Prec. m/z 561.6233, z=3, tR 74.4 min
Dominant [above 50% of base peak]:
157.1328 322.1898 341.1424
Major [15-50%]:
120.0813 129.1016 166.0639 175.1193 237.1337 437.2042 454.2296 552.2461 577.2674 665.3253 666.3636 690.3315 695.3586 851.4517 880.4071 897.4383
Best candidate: VHPDQLLSQIDDFR - 99%
Mods: none
Chemical formula: C74H115N21O24
Monoisotopic mass: 1681.8424 Da
Error: +3.4 ppm
Matched intensity: 51%
Bonds covered: 7 of 13
From protein: GTPase Era (era, P0A3C3)
Protein's organism: Streptococcus pneumoniae
Neutral mass: 1681.848 Da
Residues whose order the peaks leave open: V1-H2, P3-Q5, S8-Q9
Assigned peaks:
F immonium: 120.0813
y1: 175.1193
b2: 237.1337
y2: 322.1898
internal PDQL: 454.2296
y4: 552.2461
b5: 577.2674
y5: 665.3253
y7: 880.4071

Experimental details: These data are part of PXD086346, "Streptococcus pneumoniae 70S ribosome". The sample comes from Streptococcus pneumoniae TIGR4. The study checks for ribosomal protein bL27 and its N-terminal processing in purified 70S ribosomes of Streptococcus pneumoniae. Ribosomes from wild-type TIGR4 are compared with those from a TIGR4 mutant lacking the Prp protease, one run each. The sample: strain: TIGR4; material: purified 70S ribosome; extract: in-gel trypsin digest, three gel slices. Peptides were produced with trypsin as the protease. The mass spectrometer was Q Exactive HF.